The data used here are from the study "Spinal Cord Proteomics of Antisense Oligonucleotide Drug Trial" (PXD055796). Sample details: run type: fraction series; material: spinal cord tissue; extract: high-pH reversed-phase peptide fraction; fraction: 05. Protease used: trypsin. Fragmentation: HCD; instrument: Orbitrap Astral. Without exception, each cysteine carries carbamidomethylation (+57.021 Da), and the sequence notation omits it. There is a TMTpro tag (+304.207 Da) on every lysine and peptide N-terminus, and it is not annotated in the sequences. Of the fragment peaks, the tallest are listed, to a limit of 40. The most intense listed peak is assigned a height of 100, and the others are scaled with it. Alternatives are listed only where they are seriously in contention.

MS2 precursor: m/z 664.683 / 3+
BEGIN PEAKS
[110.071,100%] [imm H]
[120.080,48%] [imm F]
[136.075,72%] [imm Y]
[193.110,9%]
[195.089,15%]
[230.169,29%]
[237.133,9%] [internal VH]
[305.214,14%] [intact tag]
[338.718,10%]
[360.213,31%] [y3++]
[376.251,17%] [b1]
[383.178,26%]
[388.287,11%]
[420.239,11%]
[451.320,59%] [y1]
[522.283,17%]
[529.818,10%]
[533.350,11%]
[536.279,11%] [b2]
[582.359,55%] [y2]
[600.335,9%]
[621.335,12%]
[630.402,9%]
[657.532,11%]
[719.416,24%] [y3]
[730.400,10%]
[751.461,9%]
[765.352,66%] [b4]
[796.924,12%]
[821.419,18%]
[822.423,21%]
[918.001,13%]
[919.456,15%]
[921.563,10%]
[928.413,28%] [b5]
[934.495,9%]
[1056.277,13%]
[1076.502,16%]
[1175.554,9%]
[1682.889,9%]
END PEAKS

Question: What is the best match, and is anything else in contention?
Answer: ACNDYFVVHMK, 0.99

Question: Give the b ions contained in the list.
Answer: b1, b2, b4 and b5.

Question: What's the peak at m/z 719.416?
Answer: The ion y3 gives the peak at m/z 719.416; it corresponds to the last 3 residues (HMK), charge 1+.

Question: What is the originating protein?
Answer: Protein S100-A10 (S100A10, P60903), residues 82 to 92.